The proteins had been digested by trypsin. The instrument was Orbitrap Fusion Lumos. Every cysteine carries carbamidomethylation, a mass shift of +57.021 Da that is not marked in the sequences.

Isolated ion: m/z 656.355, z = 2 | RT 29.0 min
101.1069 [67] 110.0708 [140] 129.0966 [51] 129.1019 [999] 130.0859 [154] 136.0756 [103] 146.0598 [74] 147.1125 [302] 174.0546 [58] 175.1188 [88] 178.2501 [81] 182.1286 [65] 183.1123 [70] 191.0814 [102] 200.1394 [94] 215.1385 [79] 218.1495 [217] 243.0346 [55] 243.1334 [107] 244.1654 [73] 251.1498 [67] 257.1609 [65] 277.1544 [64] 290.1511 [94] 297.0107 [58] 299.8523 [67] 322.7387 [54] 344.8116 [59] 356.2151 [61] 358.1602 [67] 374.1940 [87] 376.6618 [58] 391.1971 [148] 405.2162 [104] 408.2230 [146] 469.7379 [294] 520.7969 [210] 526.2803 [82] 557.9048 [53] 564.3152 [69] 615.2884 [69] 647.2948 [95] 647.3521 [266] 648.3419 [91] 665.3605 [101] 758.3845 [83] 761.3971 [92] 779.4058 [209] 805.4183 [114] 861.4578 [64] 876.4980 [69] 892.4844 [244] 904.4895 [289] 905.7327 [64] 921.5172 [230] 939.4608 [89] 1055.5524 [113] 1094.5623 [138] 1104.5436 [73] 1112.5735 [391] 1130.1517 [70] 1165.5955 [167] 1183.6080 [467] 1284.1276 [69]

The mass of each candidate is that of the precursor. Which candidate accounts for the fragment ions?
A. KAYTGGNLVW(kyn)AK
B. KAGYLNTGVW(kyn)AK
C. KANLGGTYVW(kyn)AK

The answer is B. Matched b and y ions stand at 10 for A, 17 for B and 10 for C.

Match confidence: 90%
Labelled peaks: {"y1-H2O": 129.10, "y11": 1183.61, "y10": 1112.57, "y1": 147.11, "b9": 904.49, "b6": 647.35, "y8": 892.48, "y2": 218.15, "y7": 779.41, "b11": 1165.60, "y1-NH3": 130.09, "y3-NH3": 391.20, "y3": 408.22, "b10": 1094.56, "b8": 805.42, "y9": 1055.55, "internal AGYL": 405.22, "Y immonium": 136.08, "y6": 665.36, "internal VW(kyn)": 290.15, "b2": 200.14, "y7-H2O": 761.40, "y6-NH3": 648.34, "b2-NH3": 183.11, "a9": 876.50, "y5": 564.32, "a1": 101.11, "b3": 257.16, "b2-H2O": 182.13, "internal YL": 277.15}